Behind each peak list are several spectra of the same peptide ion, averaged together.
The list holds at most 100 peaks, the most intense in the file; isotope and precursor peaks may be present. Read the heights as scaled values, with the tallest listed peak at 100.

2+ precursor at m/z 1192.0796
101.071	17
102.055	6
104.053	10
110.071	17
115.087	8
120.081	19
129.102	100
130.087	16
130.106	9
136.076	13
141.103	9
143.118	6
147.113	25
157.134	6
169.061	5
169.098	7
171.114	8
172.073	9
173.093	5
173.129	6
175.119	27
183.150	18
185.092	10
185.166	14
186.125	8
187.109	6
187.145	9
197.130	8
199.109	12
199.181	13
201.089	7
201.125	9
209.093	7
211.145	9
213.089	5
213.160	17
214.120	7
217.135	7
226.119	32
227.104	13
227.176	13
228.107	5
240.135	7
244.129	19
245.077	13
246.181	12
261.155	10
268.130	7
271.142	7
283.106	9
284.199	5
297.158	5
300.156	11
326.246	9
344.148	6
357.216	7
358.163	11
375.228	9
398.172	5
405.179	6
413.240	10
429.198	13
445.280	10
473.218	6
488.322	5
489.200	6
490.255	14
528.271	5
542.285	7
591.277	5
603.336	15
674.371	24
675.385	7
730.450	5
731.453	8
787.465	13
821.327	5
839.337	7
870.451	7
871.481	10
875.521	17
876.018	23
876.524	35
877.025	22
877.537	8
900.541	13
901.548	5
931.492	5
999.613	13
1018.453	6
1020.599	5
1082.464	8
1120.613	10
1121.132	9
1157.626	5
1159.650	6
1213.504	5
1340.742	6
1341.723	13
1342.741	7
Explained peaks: 101.071 [immonium Q], 102.055 [immonium E], 104.053 [immonium M], 129.102 [y1-H2O], 130.087 [y1-NH3], 130.106 [y1-H2O isotope], 136.076 [immonium Y], 147.113 [y1], 185.092 [b2], 246.181 [y2], 271.142 [int(GNV)], 300.156 [int(ALD)], 326.246 [int(VLL)], 344.148 [int(DEV)], 357.216 [y3-H2O], 358.163 [int(LDE)], 375.228 [y3], 405.179 [b4], 413.240 [int(LALD)], 429.198 [int(ALDE)], 473.218 [y4-NH3], 490.255 [y4], 603.336 [y5], 674.371 [y6], 675.385 [y6 isotope], 787.465 [y7], 821.327 [b8-H2O], 839.337 [b8], 900.541 [y8], 901.548 [y8 isotope], 999.613 [y9]
Putative IDs:
1. PSYGM(ox)ATDM(ox)QGNVVLLALDEVK (almost certain)
Theoretical neutral mass: 2382.1447 Da; Protein: Periplasmic chaperone PpiD (ppiD, P0ADY1); Order not fixed by the main ion series: P1-S2, Y3-G4, M5-D8, M9-V13

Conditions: The sample material stems from Escherichia coli. Spectra were acquired by HCD fragmentation.